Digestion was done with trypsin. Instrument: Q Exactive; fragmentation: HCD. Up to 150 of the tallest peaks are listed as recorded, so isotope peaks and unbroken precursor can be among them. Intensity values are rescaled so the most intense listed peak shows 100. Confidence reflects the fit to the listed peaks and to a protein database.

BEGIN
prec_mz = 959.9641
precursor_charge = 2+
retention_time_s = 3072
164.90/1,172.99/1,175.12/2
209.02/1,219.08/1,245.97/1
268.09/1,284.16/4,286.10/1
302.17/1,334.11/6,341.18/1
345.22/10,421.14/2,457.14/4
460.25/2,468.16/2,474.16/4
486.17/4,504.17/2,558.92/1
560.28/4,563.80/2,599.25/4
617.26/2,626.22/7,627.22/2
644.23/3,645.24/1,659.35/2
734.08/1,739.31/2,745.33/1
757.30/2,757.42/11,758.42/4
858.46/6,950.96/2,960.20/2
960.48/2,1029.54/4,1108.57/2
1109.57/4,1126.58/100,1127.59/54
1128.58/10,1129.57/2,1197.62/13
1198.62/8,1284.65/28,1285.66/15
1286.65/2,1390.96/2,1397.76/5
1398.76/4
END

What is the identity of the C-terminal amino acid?
It is arginine (R).

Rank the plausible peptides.
SMDSTLSAPGNTPSLDAVR
Certainty: 0.99
Alternative assignments: none close

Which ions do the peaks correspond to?
  175.12 y1
  219.08 b2
  284.16 int STL-18
  302.17 int STL
  334.11 b3
  345.22 y3
  421.14 b4
  460.25 y4
  504.17 b5-18
  563.80 y11^2+
  617.26 b6-18
  757.42 y7
  758.42 y7 13C
  858.46 y8
  950.96 parent-18^2+
  1029.54 y10
  1108.57 y11-18
  1109.57 y11-17
  1126.58 y11
  1127.59 y11 13C
  1128.58 y11 13C2
  1197.62 y12
  1198.62 y12 13C
  1284.65 y13
  1285.66 y13 13C
  1397.76 y14
  1398.76 y14 13C

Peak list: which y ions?
y1, y3, y4, y7, y8, y10, y11, y12, y13 and y14.

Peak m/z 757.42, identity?
The ion at m/z 757.42 is y7, corresponding to the last 7 residues (PSLDAVR), charge 1+.

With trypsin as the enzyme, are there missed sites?
The peptide contains none.